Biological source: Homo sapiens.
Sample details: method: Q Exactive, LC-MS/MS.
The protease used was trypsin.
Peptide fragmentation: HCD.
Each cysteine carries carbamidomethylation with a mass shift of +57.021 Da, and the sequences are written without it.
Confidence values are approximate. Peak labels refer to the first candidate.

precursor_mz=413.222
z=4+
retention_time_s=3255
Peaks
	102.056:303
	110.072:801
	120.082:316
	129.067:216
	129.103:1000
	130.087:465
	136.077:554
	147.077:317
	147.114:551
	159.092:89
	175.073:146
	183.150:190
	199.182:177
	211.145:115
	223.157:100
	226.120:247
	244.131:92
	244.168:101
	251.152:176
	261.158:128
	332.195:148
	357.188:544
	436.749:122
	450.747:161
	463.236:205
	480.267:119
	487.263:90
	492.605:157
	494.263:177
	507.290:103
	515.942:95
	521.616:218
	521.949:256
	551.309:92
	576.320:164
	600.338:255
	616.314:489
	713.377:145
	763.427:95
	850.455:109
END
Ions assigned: {"147.114": "y1 +K", "261.158": "y2 +N", "332.195": "y3 +A", "463.236": "y4 +M", "576.320": "y5 +L", "713.377": "y6 +H", "492.605": "y12+++", "521.616": "y13+++ +S", "175.073": "b2 +SS", "129.103": "y1-H2O", "130.087": "y1-NH3", "244.131": "y2-NH3", "147.077": "a2", "223.157": "internal HL-CO", "251.152": "internal HL", "102.056": "E immonium", "110.072": "H immonium", "521.949": "y13+++ iso1"}
What it could be:
1) SSNLERHLHLMANK - very high, 99%
Modifications: none
Intensity explained: 55%
Cleavages seen: 8 of 13
Taxon: Homo sapiens
Residues the ladder does not order: N3-L8